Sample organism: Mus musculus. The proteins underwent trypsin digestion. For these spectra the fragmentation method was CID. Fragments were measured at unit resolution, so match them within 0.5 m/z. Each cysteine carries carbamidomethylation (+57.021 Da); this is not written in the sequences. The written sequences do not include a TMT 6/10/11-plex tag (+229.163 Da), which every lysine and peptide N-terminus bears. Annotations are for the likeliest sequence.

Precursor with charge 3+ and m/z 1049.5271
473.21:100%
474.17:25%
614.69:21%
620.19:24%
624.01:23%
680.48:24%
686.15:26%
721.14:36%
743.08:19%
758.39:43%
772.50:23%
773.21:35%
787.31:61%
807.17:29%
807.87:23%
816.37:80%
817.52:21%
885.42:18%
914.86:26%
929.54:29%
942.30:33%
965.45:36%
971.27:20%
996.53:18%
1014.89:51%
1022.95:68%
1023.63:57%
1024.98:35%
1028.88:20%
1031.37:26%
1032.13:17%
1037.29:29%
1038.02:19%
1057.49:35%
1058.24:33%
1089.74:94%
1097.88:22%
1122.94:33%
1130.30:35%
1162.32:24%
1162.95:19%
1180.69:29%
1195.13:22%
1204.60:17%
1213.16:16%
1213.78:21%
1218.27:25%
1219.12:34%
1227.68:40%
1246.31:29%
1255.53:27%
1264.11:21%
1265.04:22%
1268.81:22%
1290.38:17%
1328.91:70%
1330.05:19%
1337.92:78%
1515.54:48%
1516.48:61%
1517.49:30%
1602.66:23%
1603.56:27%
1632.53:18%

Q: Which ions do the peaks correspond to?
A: y2+ = 473.21; b13++ = 816.37; b22++ = 1337.92; b5+ = 787.31; y16++ = 1014.89; y11+ = 1515.54; y11++ = 758.39; b16++ = 965.45; y4+ = 721.14; b12++ = 773.21; b19-H2O++ or y18-H2O++ = 1122.94; b15++ = 929.54; y19++ = 1180.69; y12+ 13C = 1603.56; b7+ = 1031.37; b4+ = 686.15; y2+ 13C = 474.17; y3+ = 620.19; b10++ = 680.48; y12+ = 1602.66; b9++ = 624.01; b20++ = 1213.78; b21++ = 1264.11; y6+ = 971.27; y14-H2O++ = 885.42; b20-H2O++ = 1204.60

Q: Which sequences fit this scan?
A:
* ATFHTPFSQLGQSPEACSSYTFPK, probability 0.99

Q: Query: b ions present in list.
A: b4, b5, b7, b9, b10, b12, b13, b15, b16, b20, b21 and b22.

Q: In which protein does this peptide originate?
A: Enoyl-CoA delta isomerase 2 (Eci2, Q9WUR2), residues 263 to 286.

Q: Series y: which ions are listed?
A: y2, y3, y4, y6, y11, y12, y16 and y19.